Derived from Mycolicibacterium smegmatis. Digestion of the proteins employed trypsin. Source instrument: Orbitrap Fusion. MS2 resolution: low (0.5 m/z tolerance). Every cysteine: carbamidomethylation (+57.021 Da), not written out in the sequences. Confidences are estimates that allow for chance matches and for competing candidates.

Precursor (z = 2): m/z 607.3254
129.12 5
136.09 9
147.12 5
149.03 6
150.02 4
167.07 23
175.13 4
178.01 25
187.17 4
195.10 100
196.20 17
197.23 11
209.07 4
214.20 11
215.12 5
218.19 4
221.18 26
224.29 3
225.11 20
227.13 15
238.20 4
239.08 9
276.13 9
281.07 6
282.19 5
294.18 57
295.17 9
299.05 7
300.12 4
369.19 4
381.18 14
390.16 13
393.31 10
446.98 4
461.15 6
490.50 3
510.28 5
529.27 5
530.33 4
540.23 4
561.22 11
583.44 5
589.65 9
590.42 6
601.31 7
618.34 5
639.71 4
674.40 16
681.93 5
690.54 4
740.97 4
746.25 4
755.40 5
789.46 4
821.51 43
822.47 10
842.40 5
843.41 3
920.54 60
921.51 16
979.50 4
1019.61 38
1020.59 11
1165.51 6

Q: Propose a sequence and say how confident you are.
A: GHVVFINSGAGR
Estimated confidence: 99%

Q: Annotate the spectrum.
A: 167.07 -> a(2), 175.13 -> y(1), 195.10 -> b(2), 214.20 -> y(2)-H2O, 276.13 -> b(3)-H2O, 294.18 -> b(3), 393.31 -> b(4), 510.28 -> y(10)++, 540.23 -> b(5), 561.22 -> y(6), 674.40 -> y(7), 821.51 -> y(8), 822.47 -> y(8) M+1, 920.54 -> y(9), 921.51 -> y(9) M+1, 1019.61 -> y(10), 1020.59 -> y(10) M+1